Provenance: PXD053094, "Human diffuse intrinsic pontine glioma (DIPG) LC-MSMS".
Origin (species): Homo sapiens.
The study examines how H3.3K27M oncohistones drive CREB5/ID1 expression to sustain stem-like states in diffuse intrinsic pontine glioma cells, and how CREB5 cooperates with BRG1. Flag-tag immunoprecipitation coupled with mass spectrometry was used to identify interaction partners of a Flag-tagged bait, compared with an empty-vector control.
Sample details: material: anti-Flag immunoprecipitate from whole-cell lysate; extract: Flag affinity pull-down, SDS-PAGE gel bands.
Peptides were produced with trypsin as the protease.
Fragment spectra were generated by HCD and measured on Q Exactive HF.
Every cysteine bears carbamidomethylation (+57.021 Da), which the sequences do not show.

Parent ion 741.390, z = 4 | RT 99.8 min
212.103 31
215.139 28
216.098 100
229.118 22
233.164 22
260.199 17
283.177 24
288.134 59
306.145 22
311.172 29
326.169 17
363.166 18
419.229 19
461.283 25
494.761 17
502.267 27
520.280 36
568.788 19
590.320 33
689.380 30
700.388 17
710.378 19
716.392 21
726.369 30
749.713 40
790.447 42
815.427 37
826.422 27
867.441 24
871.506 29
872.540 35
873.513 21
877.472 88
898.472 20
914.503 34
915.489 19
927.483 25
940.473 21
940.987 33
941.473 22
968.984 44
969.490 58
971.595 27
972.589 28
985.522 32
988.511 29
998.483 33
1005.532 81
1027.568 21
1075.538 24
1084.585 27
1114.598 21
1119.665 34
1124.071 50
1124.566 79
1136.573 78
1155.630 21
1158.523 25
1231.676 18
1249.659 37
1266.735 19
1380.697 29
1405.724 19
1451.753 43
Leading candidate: ASFITPVPGGVGPMTVAMLMQSTVESAKR 0.99
Modifications: none | Share of listed intensity explained: 63% | Cleavages seen: 18 of 28 | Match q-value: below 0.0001 | Protein match: C-1-tetrahydrofolate synthase, cytoplasmic (MTHFD1, P11586) | Position in protein: 265-293 | Protein's organism: Homo sapiens | Precursor neutral mass: 2961.531 Da
Peak labels: 461.283 (y4), 590.320 (y5), 790.447 (y7), 877.472 (y8), 1005.532 (y9), 1136.573 (y10), 568.788 (y10²⁺), 1249.659 (y11), 1380.697 (y12), 1451.753 (y13), 726.369 (y13²⁺), 826.422 (y15²⁺), 940.473 (y17²⁺), 968.984 (y18²⁺), 1075.538 (y21²⁺), 1124.071 (y22²⁺), 749.713 (y22³⁺), 306.145 (b3), 419.229 (b4), 520.280 (b5), 716.392 (b7), 927.483 (b10), 988.511 (y9-NH3), 494.761 (y9-NH3²⁺), 288.134 (b3-H2O), 502.267 (b5-H2O), 212.103 (internal-PGG), 215.139 (internal-IT), 216.098 (internal-QS), 229.118 (internal-VE), 311.172 (internal-VPGG), 969.490 (y18²⁺ M+1), 1124.566 (y22²⁺ M+1)